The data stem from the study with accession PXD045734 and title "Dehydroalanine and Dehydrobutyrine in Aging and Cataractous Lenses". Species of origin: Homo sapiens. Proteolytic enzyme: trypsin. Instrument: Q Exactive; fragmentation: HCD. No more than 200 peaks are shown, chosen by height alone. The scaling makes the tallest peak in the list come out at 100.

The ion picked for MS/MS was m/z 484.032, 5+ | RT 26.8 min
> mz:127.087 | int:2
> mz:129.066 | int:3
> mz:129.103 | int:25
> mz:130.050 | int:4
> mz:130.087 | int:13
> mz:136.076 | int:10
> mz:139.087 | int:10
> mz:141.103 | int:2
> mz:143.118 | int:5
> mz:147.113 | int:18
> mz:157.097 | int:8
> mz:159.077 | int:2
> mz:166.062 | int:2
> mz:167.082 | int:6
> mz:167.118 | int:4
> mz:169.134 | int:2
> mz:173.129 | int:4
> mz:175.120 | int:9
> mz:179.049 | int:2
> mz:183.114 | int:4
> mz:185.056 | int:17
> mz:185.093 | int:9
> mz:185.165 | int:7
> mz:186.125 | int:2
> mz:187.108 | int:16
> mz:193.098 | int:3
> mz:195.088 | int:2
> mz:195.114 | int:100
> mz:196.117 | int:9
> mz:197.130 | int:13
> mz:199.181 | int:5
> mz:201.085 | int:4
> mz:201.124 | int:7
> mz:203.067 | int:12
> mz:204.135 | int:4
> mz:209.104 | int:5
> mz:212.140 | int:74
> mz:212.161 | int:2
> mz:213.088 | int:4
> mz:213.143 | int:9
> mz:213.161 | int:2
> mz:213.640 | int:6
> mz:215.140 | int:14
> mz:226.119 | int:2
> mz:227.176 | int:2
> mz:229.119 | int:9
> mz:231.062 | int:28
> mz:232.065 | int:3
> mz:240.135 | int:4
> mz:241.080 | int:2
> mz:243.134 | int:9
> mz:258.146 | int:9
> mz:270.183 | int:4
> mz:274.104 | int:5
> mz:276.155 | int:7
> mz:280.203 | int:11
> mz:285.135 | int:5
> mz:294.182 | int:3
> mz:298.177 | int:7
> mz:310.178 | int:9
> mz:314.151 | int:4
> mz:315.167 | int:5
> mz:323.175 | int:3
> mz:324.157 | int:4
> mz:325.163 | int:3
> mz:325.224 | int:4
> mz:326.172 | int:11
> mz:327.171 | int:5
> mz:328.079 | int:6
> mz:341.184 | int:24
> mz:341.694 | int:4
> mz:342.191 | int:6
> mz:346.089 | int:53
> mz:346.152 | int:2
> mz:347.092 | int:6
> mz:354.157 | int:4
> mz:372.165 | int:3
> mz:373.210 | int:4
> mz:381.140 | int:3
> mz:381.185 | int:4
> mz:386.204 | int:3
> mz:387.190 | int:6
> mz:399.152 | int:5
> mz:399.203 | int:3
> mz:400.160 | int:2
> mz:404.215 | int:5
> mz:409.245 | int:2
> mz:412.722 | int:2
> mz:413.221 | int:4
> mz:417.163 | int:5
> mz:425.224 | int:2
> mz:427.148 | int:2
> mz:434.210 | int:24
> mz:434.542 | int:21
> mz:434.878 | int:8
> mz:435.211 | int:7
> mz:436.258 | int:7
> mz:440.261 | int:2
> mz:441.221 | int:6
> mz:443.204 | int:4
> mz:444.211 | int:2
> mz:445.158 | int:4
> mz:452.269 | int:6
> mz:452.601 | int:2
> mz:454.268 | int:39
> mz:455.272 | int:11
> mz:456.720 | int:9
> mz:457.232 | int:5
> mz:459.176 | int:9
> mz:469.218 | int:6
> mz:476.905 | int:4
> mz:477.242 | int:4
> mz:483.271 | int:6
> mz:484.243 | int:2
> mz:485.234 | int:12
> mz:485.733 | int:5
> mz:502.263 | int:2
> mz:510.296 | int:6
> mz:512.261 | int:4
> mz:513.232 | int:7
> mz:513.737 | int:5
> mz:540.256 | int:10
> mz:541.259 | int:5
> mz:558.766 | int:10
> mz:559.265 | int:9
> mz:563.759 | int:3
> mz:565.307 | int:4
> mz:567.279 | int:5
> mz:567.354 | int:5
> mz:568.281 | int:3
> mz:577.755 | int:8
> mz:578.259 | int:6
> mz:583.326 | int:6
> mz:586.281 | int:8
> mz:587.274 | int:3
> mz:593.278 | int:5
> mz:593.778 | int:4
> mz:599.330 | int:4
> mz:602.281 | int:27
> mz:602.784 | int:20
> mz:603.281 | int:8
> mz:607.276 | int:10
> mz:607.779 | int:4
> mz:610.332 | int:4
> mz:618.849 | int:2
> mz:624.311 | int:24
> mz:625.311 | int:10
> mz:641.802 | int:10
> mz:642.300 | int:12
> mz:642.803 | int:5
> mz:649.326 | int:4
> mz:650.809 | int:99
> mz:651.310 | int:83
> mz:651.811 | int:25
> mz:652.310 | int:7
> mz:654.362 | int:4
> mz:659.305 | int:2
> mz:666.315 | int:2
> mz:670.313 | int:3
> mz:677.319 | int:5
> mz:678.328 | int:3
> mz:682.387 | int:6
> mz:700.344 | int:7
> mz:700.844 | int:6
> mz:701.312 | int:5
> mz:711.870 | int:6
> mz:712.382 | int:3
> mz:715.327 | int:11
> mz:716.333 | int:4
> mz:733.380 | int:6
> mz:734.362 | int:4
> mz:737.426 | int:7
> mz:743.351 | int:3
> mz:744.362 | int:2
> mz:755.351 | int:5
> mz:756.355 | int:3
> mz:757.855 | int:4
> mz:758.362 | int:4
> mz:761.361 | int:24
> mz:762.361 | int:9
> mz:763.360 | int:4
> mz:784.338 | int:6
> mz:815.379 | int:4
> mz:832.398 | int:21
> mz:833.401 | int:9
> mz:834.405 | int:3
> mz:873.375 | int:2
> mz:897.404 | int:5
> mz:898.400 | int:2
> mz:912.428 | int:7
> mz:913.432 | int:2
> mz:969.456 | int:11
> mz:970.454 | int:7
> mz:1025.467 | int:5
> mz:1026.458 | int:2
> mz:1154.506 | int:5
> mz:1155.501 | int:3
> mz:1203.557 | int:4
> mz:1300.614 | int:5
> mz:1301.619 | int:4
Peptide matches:
#1 (cam)-KMEIIDDDVPSFHAHGYQEK (prob. 0.40)
#2 KME(cam)IIDDDVPSFHAHGYQEK (prob. 0.05)
#3 KMEIIDD(cam)DVPSFHAHGYQEK (prob. 0.05)
#4 KMEIID(cam)DDVPSFHAHGYQEK (prob. 0.05)
Same sequence; the site is what is uncertain.
Assigned peaks under the best match:
b11++ 650.81
b11++ M+1 651.31
internal DDD 346.09
y10++ 602.28
b11++ M+2 651.81
y1-H2O 129.10
y11+++ 434.21
y6 761.36
y7 832.40
y11+++ M+1 434.54
y10++ M+1 602.78
y1 147.11
y1-NH3 130.09
b11-NH3++ 642.30
y8 969.46
b11-H2O++ 641.80
immonium Y 136.08
y5-NH3 607.28
b9++ 558.77
internal PSFHA 540.26
y6 M+1 762.36
internal IDDD 459.18
y7 M+1 833.40
y2-H2O 258.15
b9++ M+1 559.27
y11+++ M+2 434.88
y10++ M+2 603.28
y8 M+1 970.45
y12++ 700.34
y11+++ M+3 435.21
y2 276.16
b11++ M+3 652.31
internal DDD M+1 347.09
internal PSFH 469.22
y12++ M+1 700.84
y3-NH3 387.19
y3 404.22
y10-H2O++ 593.28
internal PSFHA M+1 541.26
y4 567.28
internal IIDD 457.23
internal PSFHAH 677.32
b11-NH3++ M+1 642.80
b11 1300.61
b11 M+1 1301.62
y6++ 381.19
b7-NH3++ 443.20
internal DDDV 445.16
y13++ 757.86
y14++ 815.38
y6 M+2 763.36
y10-H2O++ M+1 593.78
y10 1203.56
b5-H2O 654.36
internal SFH-H2O 354.16
y13++ M+1 758.36
y4 M+1 568.28
y6-H2O 743.35
y7 M+2 834.41
y3-H2O 386.20
internal SFH 372.17
b1 186.13
y6-H2O M+1 744.36